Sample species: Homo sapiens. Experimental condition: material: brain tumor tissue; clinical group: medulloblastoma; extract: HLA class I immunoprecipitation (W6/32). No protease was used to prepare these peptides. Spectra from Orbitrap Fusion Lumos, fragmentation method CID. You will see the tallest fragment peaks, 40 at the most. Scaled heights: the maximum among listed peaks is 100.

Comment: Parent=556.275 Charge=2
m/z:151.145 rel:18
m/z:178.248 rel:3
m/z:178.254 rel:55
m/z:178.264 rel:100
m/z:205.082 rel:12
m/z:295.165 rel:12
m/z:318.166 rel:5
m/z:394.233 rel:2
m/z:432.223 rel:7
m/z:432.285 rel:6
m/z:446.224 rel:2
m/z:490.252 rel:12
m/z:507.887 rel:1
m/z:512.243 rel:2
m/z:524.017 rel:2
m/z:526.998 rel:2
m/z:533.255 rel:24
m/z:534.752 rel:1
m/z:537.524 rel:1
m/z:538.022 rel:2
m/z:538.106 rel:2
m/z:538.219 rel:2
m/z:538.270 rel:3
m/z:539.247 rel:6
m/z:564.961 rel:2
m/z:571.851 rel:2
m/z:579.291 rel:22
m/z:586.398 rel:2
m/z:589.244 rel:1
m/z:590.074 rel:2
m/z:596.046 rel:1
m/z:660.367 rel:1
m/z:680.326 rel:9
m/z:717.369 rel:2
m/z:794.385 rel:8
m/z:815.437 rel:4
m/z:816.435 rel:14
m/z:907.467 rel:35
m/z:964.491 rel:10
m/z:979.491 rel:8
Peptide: AVGGFFSQIGE (prob. 99%)
Mods: none
Formula: C51H74N12O16
Monoisotopic mass: 1110.5346 Da
Share of listed intensity explained: 33%
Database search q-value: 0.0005
Protein's organism: Homo sapiens
Observed mass: 1110.535 Da
Interpreted peaks: 205.082 (y2), 318.166 (y3), 446.224 (y4), 533.255 (y5), 680.326 (y6), 432.223 (b5), 579.291 (b6), 794.385 (b8), 907.467 (b9), 964.491 (b10)